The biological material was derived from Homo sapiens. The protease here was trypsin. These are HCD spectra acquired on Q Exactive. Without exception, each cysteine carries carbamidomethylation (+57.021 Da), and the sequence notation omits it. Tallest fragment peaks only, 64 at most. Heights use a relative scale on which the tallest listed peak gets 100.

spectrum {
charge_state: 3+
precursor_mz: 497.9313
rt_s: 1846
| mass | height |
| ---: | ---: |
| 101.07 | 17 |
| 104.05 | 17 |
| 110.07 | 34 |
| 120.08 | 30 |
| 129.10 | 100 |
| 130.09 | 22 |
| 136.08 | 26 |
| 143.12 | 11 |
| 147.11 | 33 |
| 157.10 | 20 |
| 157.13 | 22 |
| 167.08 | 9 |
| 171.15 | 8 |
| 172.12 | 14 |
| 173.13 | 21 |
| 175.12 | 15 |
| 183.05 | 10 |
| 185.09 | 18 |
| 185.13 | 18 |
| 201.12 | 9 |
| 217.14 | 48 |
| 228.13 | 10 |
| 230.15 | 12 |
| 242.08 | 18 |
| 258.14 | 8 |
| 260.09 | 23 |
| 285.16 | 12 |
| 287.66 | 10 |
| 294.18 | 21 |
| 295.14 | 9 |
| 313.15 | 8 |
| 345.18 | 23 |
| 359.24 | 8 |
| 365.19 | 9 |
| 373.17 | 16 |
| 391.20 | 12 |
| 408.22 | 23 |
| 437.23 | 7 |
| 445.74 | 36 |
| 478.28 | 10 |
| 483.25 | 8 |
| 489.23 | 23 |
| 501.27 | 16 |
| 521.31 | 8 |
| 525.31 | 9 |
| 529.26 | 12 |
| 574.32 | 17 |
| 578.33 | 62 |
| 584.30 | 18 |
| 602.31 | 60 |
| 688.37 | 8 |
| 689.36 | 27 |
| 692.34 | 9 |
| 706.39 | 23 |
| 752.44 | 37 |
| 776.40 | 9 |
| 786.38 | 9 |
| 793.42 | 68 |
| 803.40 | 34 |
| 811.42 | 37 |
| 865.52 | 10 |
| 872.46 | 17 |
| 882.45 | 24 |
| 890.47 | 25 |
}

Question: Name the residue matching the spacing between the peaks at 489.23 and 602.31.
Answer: The difference is 113.08, which corresponds to leucine or isoleucine (L/I), residue mass 113.08.

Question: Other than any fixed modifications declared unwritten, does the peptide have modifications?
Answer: Nope.

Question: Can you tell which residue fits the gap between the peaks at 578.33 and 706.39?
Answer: The spacing comes out at 128.06. That corresponds to glutamine (Q), residue mass 128.06.

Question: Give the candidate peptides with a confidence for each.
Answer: TKDSGLPSQGLNFK
Certainty: high
Also possible: none

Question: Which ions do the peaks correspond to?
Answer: 101.07 is immonium Q | 120.08 is immonium F | 129.10 is y1-H2O | 130.09 is y1-NH3 | 147.11 is y1 | 157.10 is internal PS-CO | 167.08 is internal PS-H2O | 185.09 is internal PS | 228.13 is internal LN | 230.15 is b2 | 242.08 is internal DSG-H2O | 258.14 is internal SGL | 260.09 is internal DSG | 285.16 is internal GLN | 294.18 is y2 | 295.14 is internal PSQ-H2O | 313.15 is internal PSQ | 345.18 is b3 | 373.17 is internal DSGL | 391.20 is y3-NH3 | 408.22 is y3 | 437.23 is y8-NH3^2 | 445.74 is y8^2 | 483.25 is internal PSQGL | 489.23 is b5 | 521.31 is y4 | 574.32 is a6 | 578.33 is y5 | 584.30 is b6-H2O | 602.31 is b6 | 689.36 is y6-NH3 | 706.39 is y6 | 776.40 is y7-NH3 | 793.42 is y7 | 872.46 is y8-H2O | 890.47 is y8

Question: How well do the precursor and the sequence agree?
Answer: From the calculated m/z, 497.9316, an error of -0.6 ppm follows.